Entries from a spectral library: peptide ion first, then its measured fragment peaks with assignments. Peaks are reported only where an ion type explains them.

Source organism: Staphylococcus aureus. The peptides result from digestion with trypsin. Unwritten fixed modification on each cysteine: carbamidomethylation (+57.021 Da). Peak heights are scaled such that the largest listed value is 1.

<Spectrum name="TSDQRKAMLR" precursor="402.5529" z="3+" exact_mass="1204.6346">
<Mz>84.045 84.081 86.097 101.072 104.053 112.088 161.093 175.119 189.087 288.203 301.517 368.873 419.249 451.773 490.284 509.285 552.802</Mz>
<RelativeIntensity>0.077 0.217 1.000 0.059 0.045 0.042 0.117 0.261 0.084 0.065 0.037 0.081 0.056 0.513 0.071 0.324 0.467</RelativeIntensity>
<label>"immonium Q-NH3" "immonium K-NH3" "immonium L/I" "immonium Q" "immonium M" "immonium R-NH3" "a2" "y1" "b2" "y2" "y7(3+)" "y9(3+)" "y3" "y7(2+)" "y4" "y8(2+)" "y9(2+)"</label>
</Spectrum>
Conf.: very high